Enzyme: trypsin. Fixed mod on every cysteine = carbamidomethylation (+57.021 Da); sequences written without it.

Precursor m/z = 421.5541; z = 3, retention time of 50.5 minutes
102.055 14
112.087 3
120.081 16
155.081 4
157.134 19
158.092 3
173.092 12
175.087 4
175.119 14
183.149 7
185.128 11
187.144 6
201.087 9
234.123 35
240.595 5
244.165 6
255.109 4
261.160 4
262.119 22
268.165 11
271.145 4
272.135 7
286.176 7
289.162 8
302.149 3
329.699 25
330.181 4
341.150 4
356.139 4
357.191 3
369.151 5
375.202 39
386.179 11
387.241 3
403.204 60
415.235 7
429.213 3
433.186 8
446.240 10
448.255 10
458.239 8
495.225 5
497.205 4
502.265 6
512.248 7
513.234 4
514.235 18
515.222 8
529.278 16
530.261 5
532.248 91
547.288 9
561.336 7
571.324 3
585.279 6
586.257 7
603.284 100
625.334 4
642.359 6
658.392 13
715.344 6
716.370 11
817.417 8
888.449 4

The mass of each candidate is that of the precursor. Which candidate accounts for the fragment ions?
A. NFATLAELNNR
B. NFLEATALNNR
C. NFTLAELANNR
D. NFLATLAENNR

Candidate D.

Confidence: 99%
Fragment assignments: 102.06 -> immonium E, 112.09 -> immonium R-NH3, 120.08 -> immonium F, 155.08 -> int. AT-H2O, 157.13 -> int. LA-CO, 158.09 -> y1-NH3+, 173.09 -> int. AT, 175.12 -> y1+, 185.13 -> int. LA, 201.09 -> int. AE, 234.12 -> a2+, 261.16 -> int. FL, 262.12 -> b2+, 268.17 -> int. LAT-H2O, 272.14 -> y2-NH3+, 286.18 -> int. LAT, 289.16 -> y2+, 302.15 -> y5++, 357.19 -> b3-H2O+, 375.20 -> b3+, 386.18 -> y3-NH3+, 403.20 -> y3+, 429.21 -> b4-NH3+, 446.24 -> b4+, 514.24 -> y4-H2O+, 515.22 -> y4-NH3+, 529.28 -> b5-H2O+, 530.26 -> b5-NH3+, 532.25 -> y4+, 547.29 -> b5+, 585.28 -> y5-H2O+, 586.26 -> y5-NH3+, 603.28 -> y5+, 642.36 -> b6-H2O+, 716.37 -> y6+, 817.42 -> y7+, 888.45 -> y8+